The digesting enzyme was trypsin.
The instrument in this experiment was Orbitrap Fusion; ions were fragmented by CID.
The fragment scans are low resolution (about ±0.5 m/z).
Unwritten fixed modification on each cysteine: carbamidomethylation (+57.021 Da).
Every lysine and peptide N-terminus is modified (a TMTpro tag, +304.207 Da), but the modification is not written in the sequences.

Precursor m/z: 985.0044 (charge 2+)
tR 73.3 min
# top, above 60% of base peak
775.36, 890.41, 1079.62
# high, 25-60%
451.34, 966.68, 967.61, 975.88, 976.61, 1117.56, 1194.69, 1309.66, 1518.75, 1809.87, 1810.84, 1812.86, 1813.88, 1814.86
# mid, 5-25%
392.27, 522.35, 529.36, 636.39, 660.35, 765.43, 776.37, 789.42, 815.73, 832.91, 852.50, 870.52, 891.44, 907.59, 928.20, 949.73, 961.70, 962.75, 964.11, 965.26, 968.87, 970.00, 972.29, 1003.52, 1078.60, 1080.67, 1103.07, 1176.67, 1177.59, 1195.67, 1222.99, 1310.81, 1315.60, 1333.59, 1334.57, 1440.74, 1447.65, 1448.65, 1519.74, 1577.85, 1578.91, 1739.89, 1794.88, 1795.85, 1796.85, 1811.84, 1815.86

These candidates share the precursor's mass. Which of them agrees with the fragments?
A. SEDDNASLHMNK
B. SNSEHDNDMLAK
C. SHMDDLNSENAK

C, which is SHMDDLNSENAK. Ion types: b and y; matched: 8 for A, 8 for B and 22 for C.

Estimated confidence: 99%
Assignments:
392.27,b1
451.34,y1
522.35,y2
529.36,b2
636.39,y3
660.35,b3
765.43,y4
775.36,b4
776.37,b4 M+1
789.42,y11++
852.50,y5
890.41,b5
891.44,b5 M+1
966.68,y6
967.61,y6 M+1
975.88,prec-H2O++
1003.52,b6
1079.62,y7
1080.67,y7 M+1
1117.56,b7
1176.67,y8-H2O
1194.69,y8
1195.67,y8 M+1
1309.66,y9
1310.81,y9 M+1
1315.60,b9-H2O
1333.59,b9
1334.57,b9 M+1
1440.74,y10
1447.65,b10
1448.65,b10 M+1
1518.75,b11
1519.74,b11 M+1
1577.85,y11
1578.91,y11 M+1